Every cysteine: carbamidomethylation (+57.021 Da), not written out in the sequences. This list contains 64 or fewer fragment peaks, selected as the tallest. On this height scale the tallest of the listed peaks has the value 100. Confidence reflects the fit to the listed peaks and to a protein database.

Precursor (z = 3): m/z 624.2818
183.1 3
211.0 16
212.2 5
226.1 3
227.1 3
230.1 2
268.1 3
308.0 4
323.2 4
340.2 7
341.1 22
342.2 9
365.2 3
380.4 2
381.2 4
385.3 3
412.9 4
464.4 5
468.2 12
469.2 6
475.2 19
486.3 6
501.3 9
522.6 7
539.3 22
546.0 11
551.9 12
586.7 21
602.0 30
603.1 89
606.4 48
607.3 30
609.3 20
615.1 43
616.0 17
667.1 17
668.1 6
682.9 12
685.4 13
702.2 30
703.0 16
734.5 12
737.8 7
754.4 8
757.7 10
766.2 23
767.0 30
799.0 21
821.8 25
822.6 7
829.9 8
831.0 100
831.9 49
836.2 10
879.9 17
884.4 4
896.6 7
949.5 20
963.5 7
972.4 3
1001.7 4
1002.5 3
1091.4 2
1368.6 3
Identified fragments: 385.3 y7++, 884.4 y8, 602.0 y10++, 667.1 y11++, 702.2 y12++, 766.2 y13++, 831.0 y14++, 211.0 b2, 340.2 b3, 468.2 b4, 539.3 b5, 412.9 b7++, 551.9 b9++, 609.3 b10++, 682.9 b11++, 821.8 y14-H2O++, 183.1 a2
Candidates, best first: {"(+26)-LAEQAERYDDM(ox)ASAMK": "tentative", "(+26)-LAEQAERYDDMASAM(ox)K": "speculative"}
The fragments leave the site open.
Protein: 14-3-3 protein eta (YWHAH, Q04917) | Position in protein: 13-28 | Species: Homo sapiens | Precursor neutral mass: 1869.824 Da

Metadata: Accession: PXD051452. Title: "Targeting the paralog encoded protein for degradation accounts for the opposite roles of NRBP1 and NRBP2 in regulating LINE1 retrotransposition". The sample is from Homo sapiens. Sample conditions: strain: MCF-7; material: cells; extract: immunoprecipitate, in-gel trypsin digest. The digesting enzyme was trypsin. Fragment m/z values are accurate only to about 0.5.